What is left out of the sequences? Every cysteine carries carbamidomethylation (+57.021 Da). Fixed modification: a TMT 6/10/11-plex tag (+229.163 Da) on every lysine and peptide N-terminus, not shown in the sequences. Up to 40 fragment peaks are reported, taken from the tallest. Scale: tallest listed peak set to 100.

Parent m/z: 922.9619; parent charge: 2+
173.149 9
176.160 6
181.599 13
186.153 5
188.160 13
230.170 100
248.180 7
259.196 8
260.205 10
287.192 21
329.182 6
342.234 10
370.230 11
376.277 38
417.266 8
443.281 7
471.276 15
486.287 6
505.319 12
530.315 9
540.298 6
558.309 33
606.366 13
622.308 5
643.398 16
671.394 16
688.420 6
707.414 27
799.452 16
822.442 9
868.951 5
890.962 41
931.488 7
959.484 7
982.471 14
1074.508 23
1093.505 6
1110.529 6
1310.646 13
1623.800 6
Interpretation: GM(+15.99)TSLQCDTTEK
Confidence: confident
Alternatives: -
Modifications: oxidation on M2
Elemental formula: C69[13C]8H131N17[15N]2O28S2
Monoisotopic mass: 1843.9061 Da
Error: +1.7 ppm
Explained intensity: 75%
Cleavages seen: 10 of 11
Source protein: DCN1-like protein (Dcun1d4, A0A8I6A381)
Location: 221-232
Protein's organism: Rattus norvegicus
Observed mass: 1843.909 Da
Stretches of unproven order: M2-T3
Peaks accounted for:
whole tag	230.170
a1	259.196
b1	287.192
int. SLQ	329.182
b2-CH4SO	370.230
y1	376.277
b3-CH4SO	471.276
y2	505.319
b4-CH4SO	558.309
y3	606.366
b4	622.308
b5-CH4SO	671.394
y4	707.414
b6-CH4SO	799.452
y5	822.442
p-CH4SO 2+	890.962
b7-CH4SO	959.484
y6	982.471
b8-CH4SO	1074.508
y7-NH3	1093.505
y7	1110.529
y9	1310.646

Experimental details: The sample was obtained from Rattus norvegicus. Protease used: trypsin. Instrument: Orbitrap Fusion (fragmentation by HCD).